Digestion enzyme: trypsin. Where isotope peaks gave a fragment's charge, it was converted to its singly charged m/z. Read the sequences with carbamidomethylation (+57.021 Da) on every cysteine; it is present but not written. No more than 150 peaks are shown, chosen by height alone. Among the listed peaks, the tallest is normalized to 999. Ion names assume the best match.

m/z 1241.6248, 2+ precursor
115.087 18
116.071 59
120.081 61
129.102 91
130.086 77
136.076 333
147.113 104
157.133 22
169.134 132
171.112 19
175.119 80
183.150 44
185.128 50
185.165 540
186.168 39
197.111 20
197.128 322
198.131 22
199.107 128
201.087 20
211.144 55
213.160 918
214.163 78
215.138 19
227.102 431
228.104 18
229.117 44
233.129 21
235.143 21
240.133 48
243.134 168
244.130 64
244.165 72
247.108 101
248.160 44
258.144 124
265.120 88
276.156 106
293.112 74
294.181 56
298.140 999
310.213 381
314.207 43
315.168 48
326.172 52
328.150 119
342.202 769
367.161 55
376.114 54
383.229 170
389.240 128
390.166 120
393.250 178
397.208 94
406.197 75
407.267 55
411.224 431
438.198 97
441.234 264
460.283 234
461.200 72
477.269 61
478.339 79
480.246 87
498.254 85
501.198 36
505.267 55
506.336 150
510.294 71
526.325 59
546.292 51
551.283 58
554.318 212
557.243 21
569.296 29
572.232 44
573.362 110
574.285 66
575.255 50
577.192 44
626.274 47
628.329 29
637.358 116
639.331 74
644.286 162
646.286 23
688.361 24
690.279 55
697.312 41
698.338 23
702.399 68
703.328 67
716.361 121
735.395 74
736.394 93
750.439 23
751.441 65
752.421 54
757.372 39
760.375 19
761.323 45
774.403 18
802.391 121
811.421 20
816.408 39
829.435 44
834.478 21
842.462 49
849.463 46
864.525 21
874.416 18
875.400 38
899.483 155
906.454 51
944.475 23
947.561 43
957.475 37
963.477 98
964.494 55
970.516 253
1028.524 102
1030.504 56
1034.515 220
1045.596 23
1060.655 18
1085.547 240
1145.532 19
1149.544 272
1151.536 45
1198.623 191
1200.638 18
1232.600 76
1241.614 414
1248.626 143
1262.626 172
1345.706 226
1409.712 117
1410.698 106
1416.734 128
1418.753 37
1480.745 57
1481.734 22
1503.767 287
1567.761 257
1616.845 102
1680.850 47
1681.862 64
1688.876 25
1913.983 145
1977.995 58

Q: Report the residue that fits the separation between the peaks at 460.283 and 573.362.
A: The observed gap, 113.079, agrees with the residue mass of leucine or isoleucine (L/I), 113.084.

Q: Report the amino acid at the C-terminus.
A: Lysine [K].

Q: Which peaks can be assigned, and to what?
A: 147.113 y1 | 276.156 y2 | 389.240 y3 | 460.283 y4 | 573.362 y5 | 702.399 y6 | 906.454 y8 | 963.477 y9 | 1034.515 y10 | 1149.544 y11 | 1262.626 y12 | 1409.712 y13 | 1480.745 y14 | 1567.761 y15 | 1680.850 y16 | 1977.995 y19 | 213.160 b2 | 342.202 b3 | 505.267 b4 | 802.391 b7 | 129.102 y1-H2O | 130.086 y1-NH3 | 258.144 y2-H2O | 842.462 y8-CH4SO | 899.483 y9-CH4SO | 970.516 y10-CH4SO | 1085.547 y11-CH4SO | 1198.623 y12-CH4SO | 1345.706 y13-CH4SO | 1416.734 y14-CH4SO | 1503.767 y15-CH4SO | 1616.845 y16-CH4SO | 1913.983 y19-CH4SO | 185.165 a2 | 314.207 a3 | 477.269 a4 | 774.403 a7 | 1232.600 precursor-H2O²⁺ | 298.140 internal PEA | 390.166 internal EYP | 406.197 internal LEY | 411.224 internal PEAL | 461.200 internal YPEA | 498.254 internal PEALS | 569.296 internal PEALSA | 120.081 imm F | 136.076 imm Y | 186.168 a2 iso1 | 214.163 b2 iso1 | 1681.862 y16 iso1

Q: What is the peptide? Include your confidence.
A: VLEYPEALSAFIDAGGM(+15.99)ELALEK
Confidence in the match: almost certain